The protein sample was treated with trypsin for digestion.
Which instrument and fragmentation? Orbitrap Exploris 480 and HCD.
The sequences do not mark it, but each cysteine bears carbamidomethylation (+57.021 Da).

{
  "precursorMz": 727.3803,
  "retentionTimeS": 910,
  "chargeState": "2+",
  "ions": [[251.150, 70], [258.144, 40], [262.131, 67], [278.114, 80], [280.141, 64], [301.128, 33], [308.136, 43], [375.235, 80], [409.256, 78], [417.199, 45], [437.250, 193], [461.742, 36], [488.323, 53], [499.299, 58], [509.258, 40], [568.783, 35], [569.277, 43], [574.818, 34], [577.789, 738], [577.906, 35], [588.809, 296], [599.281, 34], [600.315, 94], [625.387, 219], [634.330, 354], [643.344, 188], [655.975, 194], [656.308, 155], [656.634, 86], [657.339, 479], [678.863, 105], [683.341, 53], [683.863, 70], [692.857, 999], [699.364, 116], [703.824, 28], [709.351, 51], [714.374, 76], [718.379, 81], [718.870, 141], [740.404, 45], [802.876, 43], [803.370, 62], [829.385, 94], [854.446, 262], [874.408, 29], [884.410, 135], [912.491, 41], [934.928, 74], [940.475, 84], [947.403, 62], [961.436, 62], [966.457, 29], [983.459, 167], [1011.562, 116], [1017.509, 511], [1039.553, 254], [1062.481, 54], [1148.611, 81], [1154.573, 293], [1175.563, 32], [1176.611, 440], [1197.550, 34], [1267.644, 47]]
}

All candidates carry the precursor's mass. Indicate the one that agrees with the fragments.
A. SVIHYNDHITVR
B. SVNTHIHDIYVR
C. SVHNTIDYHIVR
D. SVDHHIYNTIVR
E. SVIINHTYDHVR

Choice A (SVIHYNDHITVR).

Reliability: 99%
Assigned peaks:
375.24 y_3
488.32 y_4
625.39 y_5
740.40 y_6
854.45 y_7
1017.51 y_8
509.26 y_8²⁺
1154.57 y_9
577.79 y_9²⁺
1267.64 y_10
634.33 y_10²⁺
683.86 y_11²⁺
437.25 b_4
600.32 b_5
829.39 b_7
568.78 y_9-H2O²⁺
569.28 y_9-NH3²⁺
409.26 a_4
718.38 parent-H2O²⁺
718.87 parent-NH3²⁺